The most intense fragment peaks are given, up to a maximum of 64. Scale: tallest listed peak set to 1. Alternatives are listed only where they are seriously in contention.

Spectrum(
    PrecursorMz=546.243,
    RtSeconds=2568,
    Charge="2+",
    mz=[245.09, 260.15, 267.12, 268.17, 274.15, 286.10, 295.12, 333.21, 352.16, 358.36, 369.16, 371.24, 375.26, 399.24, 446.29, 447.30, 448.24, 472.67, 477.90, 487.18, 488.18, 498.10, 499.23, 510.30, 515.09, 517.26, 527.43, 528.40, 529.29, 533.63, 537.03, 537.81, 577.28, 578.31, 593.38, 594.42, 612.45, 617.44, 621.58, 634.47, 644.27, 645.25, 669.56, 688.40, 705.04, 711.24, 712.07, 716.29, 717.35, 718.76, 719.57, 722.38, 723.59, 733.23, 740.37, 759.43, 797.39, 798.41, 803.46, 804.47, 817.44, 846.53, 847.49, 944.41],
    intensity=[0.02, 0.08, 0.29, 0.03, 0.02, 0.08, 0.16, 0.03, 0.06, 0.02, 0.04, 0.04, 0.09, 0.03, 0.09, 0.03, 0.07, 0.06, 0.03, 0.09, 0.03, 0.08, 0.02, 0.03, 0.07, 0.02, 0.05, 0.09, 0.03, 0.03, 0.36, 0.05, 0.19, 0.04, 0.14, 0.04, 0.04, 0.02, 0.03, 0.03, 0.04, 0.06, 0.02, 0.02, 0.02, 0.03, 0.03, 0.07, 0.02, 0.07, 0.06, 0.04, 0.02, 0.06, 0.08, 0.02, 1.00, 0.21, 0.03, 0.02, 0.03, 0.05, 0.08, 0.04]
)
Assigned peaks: 333.21 y3 +TGR, 448.24 y4 +D, 577.28 y5 +E, 740.37 y6 +Y, 797.39 y7 +G, 944.41 y8 +F, 295.12 b2 +FF, 352.16 b3 +G, 644.27 b5 +YE, 759.43 b6 +D, 722.38 y6-H2O, 267.12 a2, 487.18 a4, 537.03 precursor-H2O²⁺, 578.31 y5 isotope, 798.41 y7 isotope
Leading candidate: FFGYEDTGR, 99%
Chemical formula: C50H66N12O16
Calculated monoisotopic mass: 1090.4720 Da
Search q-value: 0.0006
Residues whose order the peaks leave open: T7-R9

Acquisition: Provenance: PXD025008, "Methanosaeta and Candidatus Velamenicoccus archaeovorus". Sample details: run type: fraction series; organism: Methanosaeta and Candidatus Velamenicoccus archaeovorus (enrichment culture); material: cells; medium: methanogenic medium with limonene as carbon source; fraction: gel slice 02. Protein cleavage by trypsin. The instrument was LTQ Orbitrap Velos, and the fragmentation method was CID. Fragment masses are of low resolution, good to about 0.5 m/z.